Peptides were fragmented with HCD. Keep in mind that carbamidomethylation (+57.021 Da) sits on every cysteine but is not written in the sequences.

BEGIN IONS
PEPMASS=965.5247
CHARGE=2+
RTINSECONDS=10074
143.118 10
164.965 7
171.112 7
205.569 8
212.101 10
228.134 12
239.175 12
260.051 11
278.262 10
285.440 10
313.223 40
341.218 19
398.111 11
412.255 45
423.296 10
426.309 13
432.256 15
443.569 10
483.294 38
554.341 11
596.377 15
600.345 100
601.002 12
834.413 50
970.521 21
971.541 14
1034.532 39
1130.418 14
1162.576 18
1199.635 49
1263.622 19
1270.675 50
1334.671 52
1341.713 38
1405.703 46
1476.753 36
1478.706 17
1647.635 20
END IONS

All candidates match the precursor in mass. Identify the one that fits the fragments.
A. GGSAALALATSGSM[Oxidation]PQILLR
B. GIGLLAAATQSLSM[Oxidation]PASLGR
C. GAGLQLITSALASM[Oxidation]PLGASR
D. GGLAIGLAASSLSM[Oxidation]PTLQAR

Result: B, GIGLLAAATQSLSM[Oxidation]PASLGR. Matched b and y ions per candidate: 0 for A, 13 for B, 2 for C and 2 for D.

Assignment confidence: high
Fragment annotation: 143.118 [a2], 171.112 [b2], 228.134 [b3], 313.223 [a4], 341.218 [b4], 432.256 [y4], 596.377 [b7], 600.345 [y6], 834.413 [y8], 1034.532 [y10], 1162.576 [y11], 1199.635 [y12-CH4SO], 1263.622 [y12], 1270.675 [y13-CH4SO], 1334.671 [y13], 1341.713 [y14-CH4SO], 1405.703 [y14], 1476.753 [y15]